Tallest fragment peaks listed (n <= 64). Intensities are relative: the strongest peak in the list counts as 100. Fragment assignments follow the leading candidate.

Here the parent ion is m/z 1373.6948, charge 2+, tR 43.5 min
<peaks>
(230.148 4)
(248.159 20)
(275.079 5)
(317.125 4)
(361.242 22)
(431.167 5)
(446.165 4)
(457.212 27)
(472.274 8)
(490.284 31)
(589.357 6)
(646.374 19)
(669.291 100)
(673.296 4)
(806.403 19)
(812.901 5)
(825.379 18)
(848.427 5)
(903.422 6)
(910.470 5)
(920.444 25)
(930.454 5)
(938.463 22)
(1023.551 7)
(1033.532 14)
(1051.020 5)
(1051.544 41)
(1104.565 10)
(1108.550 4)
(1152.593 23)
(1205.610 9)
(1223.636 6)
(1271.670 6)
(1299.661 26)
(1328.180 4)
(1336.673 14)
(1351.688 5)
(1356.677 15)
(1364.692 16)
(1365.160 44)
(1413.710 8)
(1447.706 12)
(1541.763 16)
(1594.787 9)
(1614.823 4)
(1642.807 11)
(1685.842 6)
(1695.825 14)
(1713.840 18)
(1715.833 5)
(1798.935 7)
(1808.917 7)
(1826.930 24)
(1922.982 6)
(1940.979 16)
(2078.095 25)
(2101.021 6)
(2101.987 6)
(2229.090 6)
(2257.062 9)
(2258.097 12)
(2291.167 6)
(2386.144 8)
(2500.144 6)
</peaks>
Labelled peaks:
mz,ion
248.159,y2
361.242,y3
490.284,y4
589.357,y5
646.374,y6
806.403,y7
920.444,y8
1033.532,y9
1104.565,y10
1205.610,y11
1447.706,y14
1594.787,y15
1695.825,y16
848.427,y16^2+
1808.917,y17
2078.095,y20
1223.636,y23^2+
457.212,b3
669.291,b5
825.379,b7
938.463,b8
1051.544,b9
1152.593,b10
1299.661,b11
1356.677,b12
1413.710,b13
1541.763,b14
1642.807,b15
1713.840,b16
1826.930,b17
1940.979,b18
2101.021,b19
2386.144,b22
230.148,y2-H2O
472.274,y4-H2O
903.422,y8-NH3
812.901,b15-H2O^2+
1922.982,b18-H2O
910.470,a8
1023.551,a9
1271.670,a11
1614.823,a15
1685.842,a16
1798.935,a17
1364.692,precursor-H2O^2+
1365.160,precursor-NH3^2+
275.079,internal NC[Carbamidomethyl]
317.125,internal C[Carbamidomethyl]GV
431.167,internal NC[Carbamidomethyl]GV
446.165,internal C[Carbamidomethyl]GVE
Rank 1: [Carbamidomethyl]-NERPDGVLLTFGGQTALNC[Carbamidomethyl]GVELTK 0.60 or NE[Carbamidomethyl]RPDGVLLTFGGQTALNC[Carbamidomethyl]GVELTK 0.10 or something else 0.30
The doubt is over which residue is modified.

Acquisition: Organism(s): Homo sapiens. Sample details: strain: HepG2; material: cell lysate; genotype: stable expression of FLAG-tagged CAD; treatment: pull-down with bait FLAG-CAD; extract: anti-FLAG M2 affinity purification, on-bead tryptic digest. Cleavage enzyme: trypsin. Data were collected with HCD fragmentation on Q Exactive.